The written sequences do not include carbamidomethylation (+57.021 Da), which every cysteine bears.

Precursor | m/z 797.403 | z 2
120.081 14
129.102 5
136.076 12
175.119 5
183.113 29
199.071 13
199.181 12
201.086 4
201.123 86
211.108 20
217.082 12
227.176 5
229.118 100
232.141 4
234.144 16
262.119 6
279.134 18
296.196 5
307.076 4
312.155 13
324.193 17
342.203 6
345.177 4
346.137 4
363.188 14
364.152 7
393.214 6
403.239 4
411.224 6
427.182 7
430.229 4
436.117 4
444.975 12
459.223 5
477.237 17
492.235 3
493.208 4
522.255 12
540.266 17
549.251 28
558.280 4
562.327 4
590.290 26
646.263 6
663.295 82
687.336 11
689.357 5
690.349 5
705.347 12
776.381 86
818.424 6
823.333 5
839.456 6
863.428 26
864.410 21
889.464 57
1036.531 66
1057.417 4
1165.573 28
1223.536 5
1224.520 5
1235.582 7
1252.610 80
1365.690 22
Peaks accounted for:
m/z 120.081: imm. F
m/z 129.102: y1-H2O
m/z 199.071: internal SE-H2O
m/z 199.181: internal LI-CO
m/z 201.123: a2
m/z 211.108: b2-H2O
m/z 217.082: internal SE
m/z 227.176: internal LI
m/z 229.118: b2
m/z 234.144: y2
m/z 324.193: b3-H2O
m/z 342.203: b3
m/z 345.177: y3-H2O
m/z 346.137: internal SEF-H2O
m/z 363.188: y3
m/z 364.152: internal SEF
m/z 411.224: b4-H2O
m/z 477.237: internal ISEF
m/z 492.235: y4
m/z 540.266: b5-H2O
m/z 549.251: y5
m/z 558.280: b5
m/z 646.263: y6-NH3
m/z 663.295: y6
m/z 687.336: b6-H2O
m/z 705.347: b6
m/z 776.381: y7
m/z 818.424: b7
m/z 889.464: y8
m/z 1036.531: y9
m/z 1165.573: y10
m/z 1235.582: y11-NH3
m/z 1252.610: y11
m/z 1365.690: y12
Ranked matches: {"EVISEFLINGEESK": "almost certain, 99%"}
Molecular formula: C70H112N16O26
Calculated mass: 1592.7934 Da
Intensity explained: 76%
Bonds covered: 11 of 13
Residues whose order the peaks leave open: E1-V2, S13-K14

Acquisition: Sample source (organism): Homo sapiens. Which fragmentation method? HCD.